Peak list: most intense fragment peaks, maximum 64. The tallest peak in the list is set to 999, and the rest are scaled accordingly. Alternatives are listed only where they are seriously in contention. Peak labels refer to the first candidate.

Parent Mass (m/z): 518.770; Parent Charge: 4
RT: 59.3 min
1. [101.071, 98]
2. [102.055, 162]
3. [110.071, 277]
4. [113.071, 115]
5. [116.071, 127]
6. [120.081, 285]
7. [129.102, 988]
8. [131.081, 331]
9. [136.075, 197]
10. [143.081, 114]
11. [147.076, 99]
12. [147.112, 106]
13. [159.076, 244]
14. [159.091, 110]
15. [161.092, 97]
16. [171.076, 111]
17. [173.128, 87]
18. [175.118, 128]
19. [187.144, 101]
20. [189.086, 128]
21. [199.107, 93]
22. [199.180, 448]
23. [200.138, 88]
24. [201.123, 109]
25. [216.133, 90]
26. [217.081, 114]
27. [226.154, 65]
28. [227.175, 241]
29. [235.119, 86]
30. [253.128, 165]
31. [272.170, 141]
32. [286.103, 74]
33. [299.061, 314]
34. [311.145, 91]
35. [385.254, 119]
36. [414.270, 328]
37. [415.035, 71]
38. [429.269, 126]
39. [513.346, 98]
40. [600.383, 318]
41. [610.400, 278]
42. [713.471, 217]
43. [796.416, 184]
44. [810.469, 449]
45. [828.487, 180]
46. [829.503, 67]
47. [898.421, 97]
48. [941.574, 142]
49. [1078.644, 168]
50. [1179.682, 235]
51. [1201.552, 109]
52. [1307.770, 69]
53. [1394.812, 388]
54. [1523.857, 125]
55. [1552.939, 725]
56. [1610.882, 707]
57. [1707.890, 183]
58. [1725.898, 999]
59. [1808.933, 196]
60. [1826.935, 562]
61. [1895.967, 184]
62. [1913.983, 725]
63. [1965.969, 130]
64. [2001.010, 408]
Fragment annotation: 175.118: y1; 272.170: y2; 385.254: y3; 513.346: y4; 600.383: y5; 713.471: y6; 828.487: y7; 941.574: y8; 1078.644: y9; 1179.682: y10; 1307.770: y11; 1394.812: y12; 1523.857: y13; 1610.882: y14; 1725.898: y15; 1826.935: y16; 1913.983: y17; 2001.010: y18; 159.076: b2; 810.469: y7-18; 1707.890: y15-18; 1808.933: y16-18; 1895.967: y17-18; 131.081: a2; 161.092: internal ST-28; 171.076: internal ST-18; 173.128: internal IS-28; 189.086: internal ST; 201.123: internal IS; 216.133: internal SK; 217.081: internal TD; 102.055: Imm-E; 110.071: Imm-H
Match: ASSTDSESKTHLDISKLPR
Estimated confidence: confident, 99%
Formula: C86H146N26O33
Calculated mass: 2071.0546 Da
Bonds covered: 18 of 18
Protein: Protein phosphatase 1 regulatory subunit 14D (Ppp1r14d, Q7TT52)
Organism: Mus musculus
Stretches of unproven order: none

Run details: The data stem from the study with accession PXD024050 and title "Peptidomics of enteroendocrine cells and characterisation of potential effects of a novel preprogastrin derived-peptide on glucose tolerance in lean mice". The sample material stems from Mus musculus. Digestion: none; peptides measured without protease treatment. Measurements were performed with Q Exactive as the instrument.